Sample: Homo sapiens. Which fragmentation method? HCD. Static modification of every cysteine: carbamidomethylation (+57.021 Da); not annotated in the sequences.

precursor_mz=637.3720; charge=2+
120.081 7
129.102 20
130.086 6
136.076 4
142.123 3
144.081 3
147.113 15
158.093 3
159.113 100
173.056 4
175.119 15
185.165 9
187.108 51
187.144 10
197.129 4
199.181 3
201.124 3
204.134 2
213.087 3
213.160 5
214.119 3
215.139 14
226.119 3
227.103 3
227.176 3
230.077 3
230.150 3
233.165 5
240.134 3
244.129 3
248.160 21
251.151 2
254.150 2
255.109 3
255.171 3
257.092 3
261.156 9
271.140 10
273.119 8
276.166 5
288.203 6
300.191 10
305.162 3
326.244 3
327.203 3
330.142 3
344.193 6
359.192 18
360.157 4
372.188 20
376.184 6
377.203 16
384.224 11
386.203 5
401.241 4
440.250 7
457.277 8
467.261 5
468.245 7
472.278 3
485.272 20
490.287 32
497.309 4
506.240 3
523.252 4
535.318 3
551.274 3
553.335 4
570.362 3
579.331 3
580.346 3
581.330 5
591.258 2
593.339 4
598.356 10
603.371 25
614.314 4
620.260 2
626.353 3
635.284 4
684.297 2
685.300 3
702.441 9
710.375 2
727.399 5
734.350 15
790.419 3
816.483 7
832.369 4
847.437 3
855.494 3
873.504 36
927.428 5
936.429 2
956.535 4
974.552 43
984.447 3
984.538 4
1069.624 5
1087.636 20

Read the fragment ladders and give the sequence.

Precursor m/z 637.3720 at 2+ works out to 1272.729 Da neutral mass.

y ions read from the C-terminal end; the starting point is water plus a proton (19.018):
y1 147.113: +128.095 = K
y2 248.160: +101.047 = T
y3 377.203: +129.043 = E
y4 490.287: +113.084 = L/I
y5 603.371: +113.084 = L/I
y6 702.441: +99.070 = V
y7 816.483: +114.042 = N
y8 873.504: +57.021 = G
y9 974.552: +101.048 = T
y10 1087.636: +113.084 = L/I
What remains between the final y ion and the whole peptide (MH+)? 186.10 = perhaps S + V (order unknown)

The b series goes from the N-terminus, and its starting value is a proton (1.007):
b2 187.108: +186.101 = perhaps S + V (order unknown)
b3 300.191: +113.083 = L/I
b4 401.241: +101.050 = T

These steps get as far as [186.101]LTGNVLLETK, leaving the gaps open. Each L may be isoleucine.

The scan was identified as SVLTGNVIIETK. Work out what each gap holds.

- SV: calculated 186.100, observed 186.101
Peptide mass: 1272.729 Da (calculated).

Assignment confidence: 99%
Peak labels: y1 147.113, y2 248.160, y3 377.203, y4 490.287, y5 603.371, y6 702.441, y7 816.483, y8 873.504, y9 974.552, y10 1087.636, b2 187.108, b3 300.191, b4 401.241, y1-H2O 129.102, y1-NH3 130.086, y2-H2O 230.150, y3-H2O 359.192, y4-H2O 472.278, y8-H2O 855.494, y9-H2O 956.535, y10-H2O 1069.624, y10-H2O++ 535.318, b5-H2O 440.250, a2 159.113, internal VL-CO 185.165, internal LT-CO 187.144, internal LT-H2O 197.129, internal II-CO 199.181, internal VL 213.160, internal NV 214.119, internal LT 215.139, internal II 227.176, internal TGN-H2O 255.109, internal GNV 271.140, internal TGN 273.119, internal VII 326.244, internal NVI 327.203, internal TGNV 372.188, internal GNVI 384.224, internal LTGN 386.203